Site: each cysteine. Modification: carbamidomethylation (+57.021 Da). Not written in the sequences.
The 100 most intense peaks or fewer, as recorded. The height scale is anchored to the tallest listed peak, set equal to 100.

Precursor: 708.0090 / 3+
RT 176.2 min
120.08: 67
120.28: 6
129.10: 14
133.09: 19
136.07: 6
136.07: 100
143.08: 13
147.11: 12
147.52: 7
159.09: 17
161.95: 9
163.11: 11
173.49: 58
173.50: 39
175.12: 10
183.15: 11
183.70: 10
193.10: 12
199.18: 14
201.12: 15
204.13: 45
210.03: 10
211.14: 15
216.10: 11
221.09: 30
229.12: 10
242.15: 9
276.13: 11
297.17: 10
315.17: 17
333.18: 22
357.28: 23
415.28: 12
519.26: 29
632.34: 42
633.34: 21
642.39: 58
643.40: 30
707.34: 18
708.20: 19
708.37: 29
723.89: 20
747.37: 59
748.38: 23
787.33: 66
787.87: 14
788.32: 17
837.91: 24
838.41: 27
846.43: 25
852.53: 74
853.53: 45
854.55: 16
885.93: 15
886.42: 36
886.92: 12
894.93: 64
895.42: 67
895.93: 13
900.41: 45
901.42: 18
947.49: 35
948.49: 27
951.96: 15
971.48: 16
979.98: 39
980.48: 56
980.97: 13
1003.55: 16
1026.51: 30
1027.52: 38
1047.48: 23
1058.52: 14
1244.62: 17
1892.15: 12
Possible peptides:
- YGINTTDIFQTVDLWEGK plus a sodium ion in place of a proton (+21.982 Da), site not determined (0.90)
Source protein: Transgelin-2 (Tagln2, Q9WVA4) | Observed mass: 2121.005 Da
Matched peaks: imm F = 120.08 | y1-H2O = 129.10 | imm Y = 136.07 | y1 = 147.11 | imm W = 159.09 | a2 = 193.10 | int(TV) = 201.12 | y2 = 204.13 | int(NT) = 216.10 | b2 = 221.09 | int(DL) = 229.12 | int(FQ) = 276.13 | y3-H2O = 315.17 | y3 = 333.18 | y4 = 519.26 | y5 = 632.34 | y5+i = 633.34 | y6 = 747.37 | b7 = 787.33 | y14(2+) = 837.91 | y14(2+)+i = 838.41 | y7 = 846.43 | y15-H2O(2+) = 885.93 | y15-NH3(2+) = 886.42 | y15-NH3(2+)+i = 886.92 | y15(2+) = 894.93 | y15(2+)+i = 895.42 | y15(2+)+2i = 895.93 | b8 = 900.41 | y8 = 947.49 | y8+i = 948.49 | y17(2+) = 979.98 | y17(2+)+i = 980.48 | b9 = 1047.48 | y9-NH3 = 1058.52

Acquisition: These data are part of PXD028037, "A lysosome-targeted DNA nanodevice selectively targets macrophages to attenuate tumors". Organism of origin: Mus musculus. The digest was prepared with trypsin. Precursors were fragmented using HCD; instrument: Orbitrap Fusion Lumos.